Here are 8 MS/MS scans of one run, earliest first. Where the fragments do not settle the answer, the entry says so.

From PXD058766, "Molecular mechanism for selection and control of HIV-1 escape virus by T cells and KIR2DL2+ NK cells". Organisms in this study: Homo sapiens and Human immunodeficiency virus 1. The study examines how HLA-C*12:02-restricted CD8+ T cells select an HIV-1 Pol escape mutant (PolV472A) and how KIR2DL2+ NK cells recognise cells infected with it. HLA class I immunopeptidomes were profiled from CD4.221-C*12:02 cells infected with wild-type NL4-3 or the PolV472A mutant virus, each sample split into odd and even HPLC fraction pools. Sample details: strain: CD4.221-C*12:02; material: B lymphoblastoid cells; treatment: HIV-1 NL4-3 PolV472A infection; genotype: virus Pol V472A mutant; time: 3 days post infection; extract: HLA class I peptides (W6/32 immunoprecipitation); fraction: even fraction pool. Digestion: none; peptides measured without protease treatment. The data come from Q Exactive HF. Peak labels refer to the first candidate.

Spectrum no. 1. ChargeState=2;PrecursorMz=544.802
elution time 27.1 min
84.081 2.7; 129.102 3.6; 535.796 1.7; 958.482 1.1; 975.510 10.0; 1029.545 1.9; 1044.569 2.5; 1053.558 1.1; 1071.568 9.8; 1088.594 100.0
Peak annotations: 535.796 [p-H2O²⁺], 1088.594 [p]
Best candidate: RAFRHTSTL
Posterior probability: 60%

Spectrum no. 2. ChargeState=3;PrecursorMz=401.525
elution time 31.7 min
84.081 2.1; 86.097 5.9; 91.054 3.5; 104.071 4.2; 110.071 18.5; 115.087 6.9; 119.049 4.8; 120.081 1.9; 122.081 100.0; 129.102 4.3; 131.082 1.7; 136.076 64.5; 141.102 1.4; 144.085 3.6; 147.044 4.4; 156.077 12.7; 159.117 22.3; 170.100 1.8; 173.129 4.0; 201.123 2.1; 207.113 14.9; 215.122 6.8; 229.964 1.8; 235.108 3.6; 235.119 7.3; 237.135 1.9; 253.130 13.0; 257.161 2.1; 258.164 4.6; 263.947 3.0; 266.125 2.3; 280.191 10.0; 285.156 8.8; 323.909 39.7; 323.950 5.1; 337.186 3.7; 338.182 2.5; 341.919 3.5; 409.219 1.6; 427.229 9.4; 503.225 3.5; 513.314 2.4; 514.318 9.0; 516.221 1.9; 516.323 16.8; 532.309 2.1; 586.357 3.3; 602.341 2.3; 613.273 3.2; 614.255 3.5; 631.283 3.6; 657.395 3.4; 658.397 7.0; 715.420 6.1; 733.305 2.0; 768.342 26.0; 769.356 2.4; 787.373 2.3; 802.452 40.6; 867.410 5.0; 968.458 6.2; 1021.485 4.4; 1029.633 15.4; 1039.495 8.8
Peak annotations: 156.077 [y1 +H], 253.130 [y2 +P], 503.225 [y4 +SY], 631.283 [y5 +Q], 768.342 [y6 +H], 867.410 [y7 +V], 968.458 [y8 +T], 1039.495 [y9 +A], 235.108 [b2 +YA], 787.373 [b7], 235.119 [y2-H2O], 613.273 [y5-H2O], 614.255 [y5-NH3], 1021.485 [y9-H2O], 769.356 [b7-H2O], 207.113 [a2], 338.182 [internal-TVH], 409.219 [internal-ATVH], 516.221 [internal-HQSY], 110.071 [imm. H], 136.076 [imm. Y]
Best candidate: YATVHQSYPH
Posterior probability: 99%
Chemical formula: C55H75N15O16

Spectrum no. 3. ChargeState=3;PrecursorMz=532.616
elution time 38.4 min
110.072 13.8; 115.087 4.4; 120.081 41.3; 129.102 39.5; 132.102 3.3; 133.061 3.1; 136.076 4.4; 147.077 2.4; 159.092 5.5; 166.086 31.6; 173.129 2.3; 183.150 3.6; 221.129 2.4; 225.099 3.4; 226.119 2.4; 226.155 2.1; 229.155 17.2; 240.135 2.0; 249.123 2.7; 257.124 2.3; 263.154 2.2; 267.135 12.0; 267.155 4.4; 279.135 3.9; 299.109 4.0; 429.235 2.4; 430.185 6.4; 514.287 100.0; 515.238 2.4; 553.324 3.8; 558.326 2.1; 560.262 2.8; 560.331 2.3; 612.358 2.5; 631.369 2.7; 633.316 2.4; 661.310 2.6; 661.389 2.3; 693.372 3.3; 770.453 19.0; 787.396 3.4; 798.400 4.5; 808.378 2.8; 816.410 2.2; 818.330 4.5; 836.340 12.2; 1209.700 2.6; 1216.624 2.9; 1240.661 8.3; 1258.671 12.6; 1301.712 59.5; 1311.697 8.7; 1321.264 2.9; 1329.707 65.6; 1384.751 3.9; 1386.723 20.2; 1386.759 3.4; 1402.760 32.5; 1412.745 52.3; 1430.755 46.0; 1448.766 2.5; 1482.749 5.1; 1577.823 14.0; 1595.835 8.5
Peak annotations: 166.086 [y1 +F], 267.135 [y2 +T], 1482.749 [y13], 770.453 [b7], 1258.671 [b11], 1329.707 [b12 +A], 1430.755 [b13 +T], 249.123 [y2-H2O], 808.378 [y7-H2O], 1240.661 [b11-H2O], 1311.697 [b12-H2O], 1412.745 [b13-H2O], 173.129 [a2], 1301.712 [a12], 1402.760 [a13], 1595.835 [p], 120.081 [imm. F]
Best candidate: ISRKLGDMRNSATF
Posterior probability: 90%
Chemical formula: C67H114N22O21S

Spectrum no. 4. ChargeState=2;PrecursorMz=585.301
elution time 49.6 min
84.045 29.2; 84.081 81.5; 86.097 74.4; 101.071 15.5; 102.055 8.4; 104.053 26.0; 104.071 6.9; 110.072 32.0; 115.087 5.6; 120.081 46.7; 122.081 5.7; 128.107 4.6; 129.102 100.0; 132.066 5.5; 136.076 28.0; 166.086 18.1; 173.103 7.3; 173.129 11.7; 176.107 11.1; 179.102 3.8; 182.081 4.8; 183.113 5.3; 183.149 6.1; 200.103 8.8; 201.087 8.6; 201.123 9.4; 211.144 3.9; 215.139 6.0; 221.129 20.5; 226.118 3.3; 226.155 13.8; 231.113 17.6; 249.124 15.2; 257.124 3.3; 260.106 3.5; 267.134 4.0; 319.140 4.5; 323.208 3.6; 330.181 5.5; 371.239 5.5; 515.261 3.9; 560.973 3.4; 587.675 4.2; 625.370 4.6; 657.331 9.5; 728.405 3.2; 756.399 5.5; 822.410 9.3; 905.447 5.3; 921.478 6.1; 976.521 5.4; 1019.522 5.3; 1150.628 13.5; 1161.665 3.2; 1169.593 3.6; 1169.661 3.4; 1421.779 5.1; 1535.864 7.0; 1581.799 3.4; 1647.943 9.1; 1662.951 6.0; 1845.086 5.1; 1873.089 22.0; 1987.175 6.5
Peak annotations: 166.086 [y1 +F], 822.410 [y8], 921.478 [y9 +V], 249.124 [b2 +FT], 905.447 [b9], 231.113 [b2-H2O], 330.181 [b3-H2O], 221.129 [a2], 1169.593 [p], 84.081 [imm. K-NH3], 120.081 [imm. F]
Best candidate: FTVGSNGKNVF
Posterior probability: 90%
Chemical formula: C53H80N14O16

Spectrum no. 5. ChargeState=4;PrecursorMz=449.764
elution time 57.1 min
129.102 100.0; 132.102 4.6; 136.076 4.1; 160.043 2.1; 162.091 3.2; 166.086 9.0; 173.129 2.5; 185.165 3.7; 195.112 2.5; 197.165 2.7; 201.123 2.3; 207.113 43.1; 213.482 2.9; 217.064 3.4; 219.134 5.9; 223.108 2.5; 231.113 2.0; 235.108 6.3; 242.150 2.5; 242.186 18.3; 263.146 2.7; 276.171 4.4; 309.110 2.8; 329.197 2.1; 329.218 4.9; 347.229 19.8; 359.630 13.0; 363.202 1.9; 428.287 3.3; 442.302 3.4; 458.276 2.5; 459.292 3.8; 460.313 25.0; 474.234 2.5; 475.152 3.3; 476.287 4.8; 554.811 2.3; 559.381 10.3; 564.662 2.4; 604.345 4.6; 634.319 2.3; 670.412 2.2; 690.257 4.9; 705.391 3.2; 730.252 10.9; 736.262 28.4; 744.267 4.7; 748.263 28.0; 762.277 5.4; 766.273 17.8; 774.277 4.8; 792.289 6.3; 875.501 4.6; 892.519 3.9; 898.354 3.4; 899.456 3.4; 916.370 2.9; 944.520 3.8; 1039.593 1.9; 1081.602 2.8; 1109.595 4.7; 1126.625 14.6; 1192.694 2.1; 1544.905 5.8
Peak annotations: 132.102 [y1 +L], 219.134 [y2 +S], 347.229 [y3 +K], 460.313 [y4 +L], 559.381 [y5 +V], 1192.694 [y10], 235.108 [b2 +SF], 363.202 [b3 +K], 476.287 [b4 +L], 604.345 [b5 +Q], 705.391 [b6 +T], 1109.595 [b9 +KEF], 201.123 [y2-H2O], 329.218 [y3-H2O], 442.302 [y4-H2O], 670.412 [y6-NH3], 1544.905 [y13-NH3], 458.276 [b4-H2O], 944.520 [b8-H2O], 207.113 [a2], 1081.602 [a9], 428.287 [internal-VLKS]
Best candidate: SFKLQTKEFQVLKSL
Posterior probability: 99%
Chemical formula: C84H138N20O23

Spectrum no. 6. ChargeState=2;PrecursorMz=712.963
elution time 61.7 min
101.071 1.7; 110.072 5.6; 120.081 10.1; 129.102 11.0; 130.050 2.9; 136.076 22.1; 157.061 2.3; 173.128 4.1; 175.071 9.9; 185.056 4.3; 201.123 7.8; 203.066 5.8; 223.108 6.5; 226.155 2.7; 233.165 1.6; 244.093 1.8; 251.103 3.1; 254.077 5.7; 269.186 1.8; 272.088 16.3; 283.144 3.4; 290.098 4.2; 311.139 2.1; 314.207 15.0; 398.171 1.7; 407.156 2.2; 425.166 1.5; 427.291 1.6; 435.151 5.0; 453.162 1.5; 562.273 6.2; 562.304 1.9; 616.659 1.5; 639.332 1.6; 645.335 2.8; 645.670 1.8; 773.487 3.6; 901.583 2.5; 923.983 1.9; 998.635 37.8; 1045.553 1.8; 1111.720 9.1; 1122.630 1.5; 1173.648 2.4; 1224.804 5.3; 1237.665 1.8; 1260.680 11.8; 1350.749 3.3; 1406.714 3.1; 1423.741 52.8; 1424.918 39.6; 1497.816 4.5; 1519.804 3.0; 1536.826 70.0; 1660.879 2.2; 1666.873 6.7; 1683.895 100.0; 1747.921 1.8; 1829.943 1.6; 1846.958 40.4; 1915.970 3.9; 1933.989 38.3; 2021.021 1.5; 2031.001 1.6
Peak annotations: 773.487 [y7], 901.583 [y8 +K], 998.635 [y9 +P], 1111.720 [y10 +L], 1224.804 [y11 +I], 201.123 [b2 +SI], 314.207 [b3 +I], 427.291 [b4 +L], 173.128 [a2], 1424.918 [p]
Best candidate: SIILPKSLISVVR
Posterior probability: 90%
Chemical formula: C66H121N17O17

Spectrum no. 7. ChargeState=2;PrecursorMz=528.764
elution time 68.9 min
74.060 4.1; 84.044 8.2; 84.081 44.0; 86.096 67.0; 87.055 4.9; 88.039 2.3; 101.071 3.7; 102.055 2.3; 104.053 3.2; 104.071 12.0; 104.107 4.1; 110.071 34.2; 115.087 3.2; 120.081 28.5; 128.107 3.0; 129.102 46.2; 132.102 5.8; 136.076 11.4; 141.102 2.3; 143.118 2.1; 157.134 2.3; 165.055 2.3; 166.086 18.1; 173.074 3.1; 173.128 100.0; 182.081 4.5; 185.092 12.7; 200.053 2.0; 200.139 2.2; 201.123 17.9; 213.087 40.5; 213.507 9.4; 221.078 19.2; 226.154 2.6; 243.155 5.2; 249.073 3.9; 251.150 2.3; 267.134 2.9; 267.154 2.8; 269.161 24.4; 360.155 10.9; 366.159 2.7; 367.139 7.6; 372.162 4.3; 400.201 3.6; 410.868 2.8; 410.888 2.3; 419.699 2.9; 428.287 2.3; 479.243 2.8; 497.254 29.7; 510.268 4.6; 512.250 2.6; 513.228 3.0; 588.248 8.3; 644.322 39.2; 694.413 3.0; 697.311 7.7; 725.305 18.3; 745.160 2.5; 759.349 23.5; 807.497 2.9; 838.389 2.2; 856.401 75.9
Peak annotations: 132.102 [y1 +L], 269.161 [y2 +H], 400.201 [y3 +M], 497.254 [y4 +P], 644.322 [y5 +F], 759.349 [y6 +D], 856.401 [y7 +P], 201.123 [b2 +SI], 251.150 [y2-H2O], 479.243 [y4-H2O], 838.389 [y7-H2O], 419.699 [y7-H2O²⁺], 173.128 [a2], 185.092 [internal-PD-CO], 213.087 [internal-PD], 360.155 [internal-PDF], 366.159 [internal-PMH], 513.228 [internal-FPMH], 588.248 [internal-PDFPM], 725.305 [internal-PDFPMH], 86.096 [imm. L/I], 88.039 [imm. D], 104.053 [imm. M], 110.071 [imm. H], 120.081 [imm. F]
Best candidate: SIPDFPMHL
Posterior probability: 99%
Chemical formula: C49H73N11O13S

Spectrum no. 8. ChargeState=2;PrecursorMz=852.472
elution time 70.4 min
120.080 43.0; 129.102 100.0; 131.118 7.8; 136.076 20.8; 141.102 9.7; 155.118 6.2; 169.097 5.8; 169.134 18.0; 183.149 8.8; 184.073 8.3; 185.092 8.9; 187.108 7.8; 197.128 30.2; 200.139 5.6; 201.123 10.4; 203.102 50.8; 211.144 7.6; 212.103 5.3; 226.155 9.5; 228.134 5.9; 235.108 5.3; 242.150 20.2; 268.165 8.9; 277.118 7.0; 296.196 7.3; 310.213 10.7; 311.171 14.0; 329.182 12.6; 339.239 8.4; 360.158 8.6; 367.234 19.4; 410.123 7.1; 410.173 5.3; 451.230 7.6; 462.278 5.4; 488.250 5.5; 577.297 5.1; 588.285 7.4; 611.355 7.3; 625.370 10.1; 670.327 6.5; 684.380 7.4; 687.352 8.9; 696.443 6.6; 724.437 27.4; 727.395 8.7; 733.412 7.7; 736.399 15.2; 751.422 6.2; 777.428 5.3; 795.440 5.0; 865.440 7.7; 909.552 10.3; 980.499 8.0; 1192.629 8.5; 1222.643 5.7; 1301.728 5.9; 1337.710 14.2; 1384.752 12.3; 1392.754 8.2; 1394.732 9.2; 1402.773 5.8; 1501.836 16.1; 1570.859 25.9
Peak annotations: 203.102 [y2 +SP], 980.499 [y10], 1337.710 [y13 +PFL], 1394.732 [y14 +G], 197.128 [b2 +VP], 310.213 [b3 +L], 367.234 [b4 +G], 611.355 [b6 +PF], 724.437 [b7 +L], 909.552 [b9 +GK], 1301.728 [b13], 1402.773 [b14 +T], 1501.836 [b15 +V], 751.422 [b15²⁺], 185.092 [y2-H2O], 1222.643 [y12-H2O], 1384.752 [b14-H2O], 1570.859 [b16-H2O], 169.134 [a2], 339.239 [a4], 696.443 [a7], 169.097 [internal-VS-H2O], 183.149 [internal-PL-CO], 187.108 [internal-VS], 201.123 [internal-TV], 211.144 [internal-PL], 235.108 [internal-SF], 268.165 [internal-PLG], 625.370 [internal-PLGPFL], 120.080 [imm. F]
Best candidate: VPLGPFLGKSFGTTVSP
Posterior probability: 99%
Chemical formula: C81H126N18O22